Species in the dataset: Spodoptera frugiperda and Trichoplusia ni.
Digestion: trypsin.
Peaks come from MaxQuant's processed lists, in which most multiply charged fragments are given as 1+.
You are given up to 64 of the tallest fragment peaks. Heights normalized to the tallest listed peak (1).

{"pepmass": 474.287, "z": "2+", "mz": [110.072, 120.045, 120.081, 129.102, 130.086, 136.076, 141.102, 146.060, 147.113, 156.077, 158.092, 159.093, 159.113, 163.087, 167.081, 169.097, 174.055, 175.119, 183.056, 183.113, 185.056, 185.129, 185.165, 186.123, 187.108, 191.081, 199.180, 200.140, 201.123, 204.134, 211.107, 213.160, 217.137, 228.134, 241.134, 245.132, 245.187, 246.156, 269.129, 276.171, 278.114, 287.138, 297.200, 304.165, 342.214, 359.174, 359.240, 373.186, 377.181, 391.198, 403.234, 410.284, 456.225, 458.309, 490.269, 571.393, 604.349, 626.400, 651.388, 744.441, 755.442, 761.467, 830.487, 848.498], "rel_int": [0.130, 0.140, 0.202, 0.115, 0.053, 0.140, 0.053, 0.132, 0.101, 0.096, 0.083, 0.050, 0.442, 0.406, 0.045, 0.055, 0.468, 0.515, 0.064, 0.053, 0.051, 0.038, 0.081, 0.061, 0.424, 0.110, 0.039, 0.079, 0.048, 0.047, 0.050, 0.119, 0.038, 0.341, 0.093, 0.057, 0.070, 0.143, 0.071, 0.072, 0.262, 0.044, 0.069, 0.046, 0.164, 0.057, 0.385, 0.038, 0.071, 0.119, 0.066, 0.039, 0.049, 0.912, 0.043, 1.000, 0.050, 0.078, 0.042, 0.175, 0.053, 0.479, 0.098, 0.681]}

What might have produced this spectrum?
VSW(kyn)LVLAR (prob. 0.90)

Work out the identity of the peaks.
158.092 y1-NH3 | 159.093 imm W | 159.113 a2 | 169.097 b2-H2O | 175.119 y1 | 185.129 int. LA | 185.165 int. LV-CO | 187.108 b2 | 213.160 int. LV | 246.156 y2 | 276.171 int. W(kyn)L-CO | 278.114 int. SW(kyn) | 304.165 int. W(kyn)L | 342.214 y3-NH3 | 359.174 b3-H2O | 359.240 y3 | 373.186 int. SW(kyn)L-H2O | 377.181 b3 | 391.198 int. SW(kyn)L | 403.234 int. W(kyn)LV | 458.309 y4 | 490.269 b4 | 571.393 y5 | 744.441 y6-NH3 | 755.442 b7-H2O | 761.467 y6 | 830.487 y7-H2O | 848.498 y7

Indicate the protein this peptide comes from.
LOW QUALITY PROTEIN: nuclear pore complex protein Nup133 (LOC118275776, A0A9R0DQW6, Spodoptera frugiperda), residues 356 to 363; it is shared, with other genes numbering 1.

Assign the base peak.
m/z 571.393, ion y5, the last 5 residues (LVLAR), charge 1+.

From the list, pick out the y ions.
y1, y2, y3, y4, y5, y6 and y7.